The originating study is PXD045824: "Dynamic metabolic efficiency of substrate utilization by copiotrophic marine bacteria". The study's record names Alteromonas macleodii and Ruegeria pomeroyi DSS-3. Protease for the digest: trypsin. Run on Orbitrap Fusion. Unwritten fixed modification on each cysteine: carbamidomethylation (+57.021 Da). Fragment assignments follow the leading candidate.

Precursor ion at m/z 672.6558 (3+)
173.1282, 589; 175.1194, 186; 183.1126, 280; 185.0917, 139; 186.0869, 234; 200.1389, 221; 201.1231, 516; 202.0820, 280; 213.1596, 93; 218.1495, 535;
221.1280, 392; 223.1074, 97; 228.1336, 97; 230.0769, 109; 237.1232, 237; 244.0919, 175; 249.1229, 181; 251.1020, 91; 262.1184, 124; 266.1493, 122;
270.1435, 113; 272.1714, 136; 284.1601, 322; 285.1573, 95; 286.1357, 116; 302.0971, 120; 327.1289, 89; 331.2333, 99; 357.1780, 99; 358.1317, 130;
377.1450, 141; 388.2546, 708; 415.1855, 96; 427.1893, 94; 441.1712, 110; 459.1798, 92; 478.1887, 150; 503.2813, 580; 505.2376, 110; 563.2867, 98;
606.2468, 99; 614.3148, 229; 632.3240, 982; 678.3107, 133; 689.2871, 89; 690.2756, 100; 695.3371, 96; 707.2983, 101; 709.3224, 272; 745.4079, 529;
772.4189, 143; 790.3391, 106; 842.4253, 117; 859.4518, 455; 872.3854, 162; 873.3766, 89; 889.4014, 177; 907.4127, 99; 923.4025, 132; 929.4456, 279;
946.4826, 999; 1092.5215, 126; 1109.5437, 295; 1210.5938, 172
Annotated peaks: 218.1495 y2+; 331.2333 y3+; 388.2546 y4+; 503.2813 y5+; 632.3240 y6+; 745.4079 y7+; 859.4518 y8+; 946.4826 y9+; 1109.5437 y10+; 1210.5938 y11+; 201.1231 b2+; 563.2867 b5+; 678.3107 b6+; 907.4127 b8+; 200.1389 y2-H2O+; 614.3148 y6-H2O+; 842.4253 y8-NH3+; 1092.5215 y10-NH3+; 183.1126 b2-H2O+; 284.1601 b3-H2O+; 889.4014 b8-H2O+; 173.1282 a2+; 202.0820 internal-SN; 221.1280 internal-TF-CO; 223.1074 internal-YS-CO; 228.1336 internal-NL; 230.0769 internal-ND; 244.0919 internal-DQ; 249.1229 internal-TF; 251.1020 internal-YS; 262.1184 internal-FN; 302.0971 internal-EDG; 357.1780 internal-NLE; 377.1450 internal-FND; 459.1798 internal-NDQT; 478.1887 internal-TFND
Match: VTTFNDQTYSNLEDGLAK, 0.99
Calculated mass: 2014.9484 Da
Backbone bonds with an ion: 13 of 17
Source protein: Carboxyl-terminal protease family protein (SPO3812, Q5LLV9)